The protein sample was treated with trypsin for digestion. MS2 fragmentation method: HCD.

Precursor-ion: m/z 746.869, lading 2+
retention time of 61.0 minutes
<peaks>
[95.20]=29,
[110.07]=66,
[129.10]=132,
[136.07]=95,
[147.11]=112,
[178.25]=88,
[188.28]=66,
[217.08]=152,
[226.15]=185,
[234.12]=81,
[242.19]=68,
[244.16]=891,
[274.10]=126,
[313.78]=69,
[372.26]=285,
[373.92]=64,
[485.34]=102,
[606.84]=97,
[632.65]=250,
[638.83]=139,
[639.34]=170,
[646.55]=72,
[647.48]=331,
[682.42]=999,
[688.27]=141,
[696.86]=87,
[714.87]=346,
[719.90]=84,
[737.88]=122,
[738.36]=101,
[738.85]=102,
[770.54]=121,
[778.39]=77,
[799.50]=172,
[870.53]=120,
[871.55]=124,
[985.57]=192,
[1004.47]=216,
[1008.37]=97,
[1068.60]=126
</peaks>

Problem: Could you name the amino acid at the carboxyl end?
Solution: Lysine (K)

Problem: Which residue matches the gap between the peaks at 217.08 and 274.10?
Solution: Observed 57.02, residue mass 57.02, matched to glycine (G).

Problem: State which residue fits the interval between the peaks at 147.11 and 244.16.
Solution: Gap 97.05: proline (P), residue mass 97.05.

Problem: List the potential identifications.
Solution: TDGSM[+15.9949]DASNILKPK
Match confidence: 0.99

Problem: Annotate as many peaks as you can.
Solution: {"129.10": "y1-H2O", "147.11": "y1", "217.08": "b2", "226.15": "y2-H2O", "244.16": "y2", "274.10": "b3", "372.26": "y3", "485.34": "y4", "638.83": "y12++", "639.34": "y12++ iso1", "714.87": "precursor-CH4SO++", "738.36": "precursor-NH3++", "738.85": "precursor-NH3++ iso1", "799.50": "y7", "870.53": "y8", "985.57": "y9", "1068.60": "y10-CH4SO"}

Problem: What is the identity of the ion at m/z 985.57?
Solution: At m/z 985.57: y9, corresponding to the last 9 residues (DASNILKPK), charge 1+.

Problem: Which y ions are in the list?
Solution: y1, y2, y3, y4, y7, y8, y9 and y12.